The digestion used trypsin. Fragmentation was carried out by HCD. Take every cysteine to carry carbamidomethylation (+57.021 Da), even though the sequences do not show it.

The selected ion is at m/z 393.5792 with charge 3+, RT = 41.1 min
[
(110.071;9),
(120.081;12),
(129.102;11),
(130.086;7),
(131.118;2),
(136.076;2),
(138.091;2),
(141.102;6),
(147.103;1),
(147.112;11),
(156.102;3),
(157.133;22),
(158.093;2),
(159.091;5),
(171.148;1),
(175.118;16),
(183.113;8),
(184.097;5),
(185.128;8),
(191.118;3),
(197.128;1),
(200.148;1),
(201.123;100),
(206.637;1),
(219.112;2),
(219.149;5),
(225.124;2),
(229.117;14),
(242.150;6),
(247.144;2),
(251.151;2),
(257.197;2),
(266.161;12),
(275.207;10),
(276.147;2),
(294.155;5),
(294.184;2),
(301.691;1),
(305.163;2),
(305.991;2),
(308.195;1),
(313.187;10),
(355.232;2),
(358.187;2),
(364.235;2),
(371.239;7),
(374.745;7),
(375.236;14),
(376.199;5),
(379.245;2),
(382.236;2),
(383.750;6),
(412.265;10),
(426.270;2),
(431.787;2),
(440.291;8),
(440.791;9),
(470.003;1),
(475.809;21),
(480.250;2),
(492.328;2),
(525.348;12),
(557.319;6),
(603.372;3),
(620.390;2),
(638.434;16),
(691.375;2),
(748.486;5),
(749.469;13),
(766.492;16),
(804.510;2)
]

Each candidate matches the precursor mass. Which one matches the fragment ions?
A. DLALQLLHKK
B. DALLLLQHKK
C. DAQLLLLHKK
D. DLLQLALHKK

Candidate A.

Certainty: 99%
Peaks accounted for: [(110.071, "Imm-H"), (129.102, "y1-H2O"), (130.086, "y1-NH3"), (147.112, "y1"), (157.133, "LA-CO internal"), (185.128, "LA internal"), (201.123, "a2"), (206.637, "y3++"), (229.117, "b2"), (242.150, "LQ internal"), (251.151, "LH internal"), (257.197, "y2-H2O"), (266.161, "HK internal"), (275.207, "y2"), (313.187, "ALQ internal"), (355.232, "LQL internal"), (364.235, "LLH internal"), (375.236, "y6-NH3++"), (379.245, "LHK internal"), (383.750, "y6++"), (412.265, "y3"), (426.270, "LALQ internal"), (440.291, "y7++"), (440.791, "y7++ isotope"), (475.809, "y8++"), (492.328, "LLHK internal"), (525.348, "y4"), (638.434, "y5"), (766.492, "y6")]